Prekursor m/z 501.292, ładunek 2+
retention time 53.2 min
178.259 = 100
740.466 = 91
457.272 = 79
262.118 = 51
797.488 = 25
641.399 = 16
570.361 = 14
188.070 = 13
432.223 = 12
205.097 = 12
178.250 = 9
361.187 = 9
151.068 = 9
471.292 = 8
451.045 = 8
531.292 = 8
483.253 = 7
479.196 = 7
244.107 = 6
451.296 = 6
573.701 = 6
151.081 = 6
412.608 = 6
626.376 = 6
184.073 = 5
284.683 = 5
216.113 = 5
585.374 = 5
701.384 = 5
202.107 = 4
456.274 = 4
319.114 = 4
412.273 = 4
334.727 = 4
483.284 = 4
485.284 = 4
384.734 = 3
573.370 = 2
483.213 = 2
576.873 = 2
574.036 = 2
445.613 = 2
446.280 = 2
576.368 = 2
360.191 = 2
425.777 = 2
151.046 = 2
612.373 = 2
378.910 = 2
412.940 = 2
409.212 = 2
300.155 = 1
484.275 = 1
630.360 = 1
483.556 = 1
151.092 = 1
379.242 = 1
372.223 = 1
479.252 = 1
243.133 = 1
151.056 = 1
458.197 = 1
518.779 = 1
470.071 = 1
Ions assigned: y1 = 205.097; y2-18 = 244.107; y2 = 262.118; y3 = 361.187; b4 = 372.223; y4 = 432.223; b5 = 471.292; y5 = 531.292; b6 = 570.361; y6 = 630.360; b7 = 641.399; b8 = 740.466; b9 = 797.488
Ranking: {"KVGSVVAVGW": "99%"}
Elemental formula: C47H76N12O12 | Monoisotopic mass: 1000.5706 Da | Matched intensity: 42% | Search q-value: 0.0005 | From protein: Sodium-dependent phosphate transporter 2 (SLC20A2, Q08357) | Location: 598-607 | Taxon: Homo sapiens

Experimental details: Taxon: Homo sapiens. The sample: material: brain tumor tissue; clinical group: medulloblastoma; extract: HLA class I immunoprecipitation (W6/32). Which protease was used? None; the peptides were measured undigested. Mass spectrometer: Orbitrap Fusion Lumos. Fragmentation method: CID.